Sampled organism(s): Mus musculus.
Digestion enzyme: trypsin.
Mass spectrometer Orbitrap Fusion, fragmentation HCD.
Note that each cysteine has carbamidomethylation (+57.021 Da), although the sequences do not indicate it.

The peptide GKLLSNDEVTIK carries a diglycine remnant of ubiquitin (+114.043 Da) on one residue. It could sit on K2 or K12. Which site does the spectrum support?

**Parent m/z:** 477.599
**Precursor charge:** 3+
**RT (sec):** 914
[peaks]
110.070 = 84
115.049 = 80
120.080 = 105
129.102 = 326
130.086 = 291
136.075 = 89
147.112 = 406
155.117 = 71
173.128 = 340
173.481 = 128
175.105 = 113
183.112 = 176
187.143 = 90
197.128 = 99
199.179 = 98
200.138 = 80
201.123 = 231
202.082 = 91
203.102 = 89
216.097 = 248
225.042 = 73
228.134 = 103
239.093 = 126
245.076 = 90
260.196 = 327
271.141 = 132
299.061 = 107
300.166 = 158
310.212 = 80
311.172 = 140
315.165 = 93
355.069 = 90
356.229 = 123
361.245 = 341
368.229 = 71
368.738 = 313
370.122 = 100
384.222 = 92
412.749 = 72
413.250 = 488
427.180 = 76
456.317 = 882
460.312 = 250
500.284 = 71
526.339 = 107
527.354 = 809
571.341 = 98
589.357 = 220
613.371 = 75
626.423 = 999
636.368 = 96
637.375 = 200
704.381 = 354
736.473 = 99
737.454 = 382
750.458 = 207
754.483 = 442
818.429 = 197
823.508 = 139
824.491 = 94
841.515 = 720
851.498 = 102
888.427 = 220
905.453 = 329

For y(1) at 147.112, b(3) at 413.250 and y(6) at 704.381, K2 gives a match and placement on K12 gives none. With the modification at K2, the peptide reads GK[GG]LLSNDEVTIK.

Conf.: 0.99
Peaks accounted for:
- y(1)-H2O, 129.10
- y(1)-NH3, 130.09
- y(1), 147.11
- y(2), 260.20
- b(2), 300.17
- LSN internal, 315.17
- y(3), 361.25
- b(3), 413.25
- y(4), 460.31
- b(4), 526.34
- y(5)-H2O, 571.34
- y(5), 589.36
- b(5), 613.37
- y(6), 704.38
- y(7), 818.43
- y(8)-NH3, 888.43
- y(8), 905.45